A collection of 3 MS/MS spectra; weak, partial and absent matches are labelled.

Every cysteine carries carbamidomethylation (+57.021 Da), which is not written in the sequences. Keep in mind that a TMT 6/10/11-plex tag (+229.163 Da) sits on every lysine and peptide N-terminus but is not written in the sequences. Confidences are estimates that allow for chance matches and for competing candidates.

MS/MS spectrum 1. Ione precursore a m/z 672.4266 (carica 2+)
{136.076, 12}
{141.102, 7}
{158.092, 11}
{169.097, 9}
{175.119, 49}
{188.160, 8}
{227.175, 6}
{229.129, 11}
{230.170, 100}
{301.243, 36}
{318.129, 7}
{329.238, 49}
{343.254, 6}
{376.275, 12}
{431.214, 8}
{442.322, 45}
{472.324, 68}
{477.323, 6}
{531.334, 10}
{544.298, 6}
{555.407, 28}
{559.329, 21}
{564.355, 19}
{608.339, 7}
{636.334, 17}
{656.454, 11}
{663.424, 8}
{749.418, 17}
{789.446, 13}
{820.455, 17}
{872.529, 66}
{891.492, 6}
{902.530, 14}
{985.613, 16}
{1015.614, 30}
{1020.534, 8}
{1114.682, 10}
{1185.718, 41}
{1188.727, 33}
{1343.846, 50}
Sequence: VLITTDILAR (tentative); alternatively VLITTDLLAR (tentative)
Leucine and isoleucine cannot be told apart here.
Peak annotations, assuming the first:
- 158.092: y1-NH3
- 175.119: y1
- 227.175: int. LI
- 229.129: y2-NH3
- 230.170: tag ion
- 301.243: a1
- 318.129: int. TTD
- 329.238: b1
- 431.214: int. ITTD
- 442.322: b2
- 472.324: y4
- 555.407: b3
- 656.454: b4
- 663.424: p-H2O^2
- 789.446: y7
- 872.529: b6
- 902.530: y8
- 985.613: b7
- 1015.614: y9
- 1343.846: p

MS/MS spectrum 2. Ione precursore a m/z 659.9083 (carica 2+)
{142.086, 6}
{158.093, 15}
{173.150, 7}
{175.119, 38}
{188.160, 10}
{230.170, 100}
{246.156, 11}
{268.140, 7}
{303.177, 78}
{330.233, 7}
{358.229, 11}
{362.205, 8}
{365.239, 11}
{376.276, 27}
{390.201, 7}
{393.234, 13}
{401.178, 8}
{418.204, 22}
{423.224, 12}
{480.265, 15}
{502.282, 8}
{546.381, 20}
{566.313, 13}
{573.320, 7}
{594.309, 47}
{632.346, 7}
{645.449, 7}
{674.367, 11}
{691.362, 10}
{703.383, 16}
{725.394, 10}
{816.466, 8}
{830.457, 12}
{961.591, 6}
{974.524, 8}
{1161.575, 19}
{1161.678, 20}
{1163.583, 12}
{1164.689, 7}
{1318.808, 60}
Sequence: QGSATVGIK (tentative); alternatively QGSATVGLK (tentative)
Leucine and isoleucine cannot be told apart here.
Peak annotations, assuming the first:
- 230.170: tag ion
- 330.233: a1
- 358.229: b1
- 365.239: y5-NH3^2
- 376.276: y1
- 502.282: b3
- 546.381: y3
- 573.320: b4
- 645.449: y4
- 674.367: b5
- 830.457: b7
- 961.591: y8
- 1318.808: p

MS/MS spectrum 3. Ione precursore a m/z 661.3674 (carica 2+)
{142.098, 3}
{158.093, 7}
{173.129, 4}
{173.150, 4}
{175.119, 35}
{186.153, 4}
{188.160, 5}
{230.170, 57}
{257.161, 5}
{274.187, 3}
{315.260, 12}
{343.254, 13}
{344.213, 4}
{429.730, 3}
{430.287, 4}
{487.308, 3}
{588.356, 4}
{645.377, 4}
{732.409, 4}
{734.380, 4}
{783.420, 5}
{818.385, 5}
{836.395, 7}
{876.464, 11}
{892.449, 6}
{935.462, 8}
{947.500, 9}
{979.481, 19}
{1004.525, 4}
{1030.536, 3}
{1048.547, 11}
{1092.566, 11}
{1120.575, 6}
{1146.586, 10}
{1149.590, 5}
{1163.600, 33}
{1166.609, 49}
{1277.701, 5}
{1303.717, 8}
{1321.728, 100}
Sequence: LSGTGSSGATVR (firm)
Chemical formula: C51[13C]4H97N16[15N]O20
Precursor error: +0.2 ppm
Bond coverage: 10 of 11
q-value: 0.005
Peak annotations:
- 158.093: y1-NH3
- 175.119: y1
- 230.170: tag ion
- 257.161: y2-NH3
- 274.187: y2
- 315.260: a1
- 343.254: b1
- 430.287: b2
- 487.308: b3
- 588.356: b4
- 645.377: b5
- 732.409: b6
- 734.380: y8
- 876.464: b8
- 892.449: y10
- 947.500: b9
- 979.481: y11
- 1030.536: b10-H2O
- 1048.547: b10
- 1321.728: p

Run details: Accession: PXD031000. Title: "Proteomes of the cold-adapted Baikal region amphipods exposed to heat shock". Conditions of this sample: organism: Eulimnogammarus cyaneus; material: whole body; mixed conditions: heat shock (24.6 °C, 24 h), control 6 °C before and after exposition, pooled reference. The digestion used trypsin. The spectra were recorded on Q Exactive. Processing: isotope clusters collapsed and converted to charge 1; other peaks left as measured.